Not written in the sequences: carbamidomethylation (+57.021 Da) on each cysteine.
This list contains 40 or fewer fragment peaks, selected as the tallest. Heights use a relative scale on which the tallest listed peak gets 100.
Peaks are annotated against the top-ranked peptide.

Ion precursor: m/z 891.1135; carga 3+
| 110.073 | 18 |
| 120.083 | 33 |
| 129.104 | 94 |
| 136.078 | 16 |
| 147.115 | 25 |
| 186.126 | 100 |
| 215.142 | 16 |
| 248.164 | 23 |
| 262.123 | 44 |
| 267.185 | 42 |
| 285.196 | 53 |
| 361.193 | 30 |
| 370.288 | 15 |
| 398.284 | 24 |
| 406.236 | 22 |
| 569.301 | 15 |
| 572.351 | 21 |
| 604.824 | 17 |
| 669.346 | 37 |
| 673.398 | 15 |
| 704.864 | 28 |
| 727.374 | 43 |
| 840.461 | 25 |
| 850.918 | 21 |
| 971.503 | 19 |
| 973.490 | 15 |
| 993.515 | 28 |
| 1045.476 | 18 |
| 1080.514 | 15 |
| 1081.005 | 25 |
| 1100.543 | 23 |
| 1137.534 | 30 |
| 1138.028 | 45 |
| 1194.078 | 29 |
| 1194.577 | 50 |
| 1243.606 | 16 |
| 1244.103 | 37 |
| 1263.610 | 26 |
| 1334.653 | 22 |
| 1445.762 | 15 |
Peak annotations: b2 at 186.126 | y1-18 at 129.104 | b3 at 285.196 | y22(2+)+i at 1194.577 | y21(2+)+i at 1138.028 | y7 at 727.374 | b3-18 at 267.185 | y23(2+)+i at 1244.103 | b13(2+) at 669.346 | y21(2+) at 1137.534 | y22(2+) at 1194.078 | b14(2+) at 704.864 | y11 at 1263.610 | y1 at 147.115 | y8 at 840.461 | b4 at 398.284 | y10 at 1100.543 | y2 at 248.164 | y12 at 1334.653 | y4 at 406.236 | b16(2+) at 850.918 | y9 at 971.503 | imm. H at 110.073 | b12(2+) at 604.824 | imm. Y at 136.078 | y23(2+) at 1243.606 | y20(2+) at 1080.514 | a4 at 370.288 | y5 at 569.301
Leading candidate: GKVINACSIAGHEAYEMLGTYSATK (0.99)
Chemical formula: C115H183N31O38S2
Theoretical neutral mass: 2670.2782 Da
Mass error: +15.1 ppm
Bond coverage: 15 of 24
Residues the ladder does not order: G1-K2, A6-H12, G19-T20, S22-A23

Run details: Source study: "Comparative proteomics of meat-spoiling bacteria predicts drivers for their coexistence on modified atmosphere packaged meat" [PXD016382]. Recorded for this sample: material: bacterial cells; medium: meat simulation medium; time: exponential growth phase. Cleavage enzyme: trypsin. Acquisition details: instrument Q Exactive HF-X, fragmentation HCD.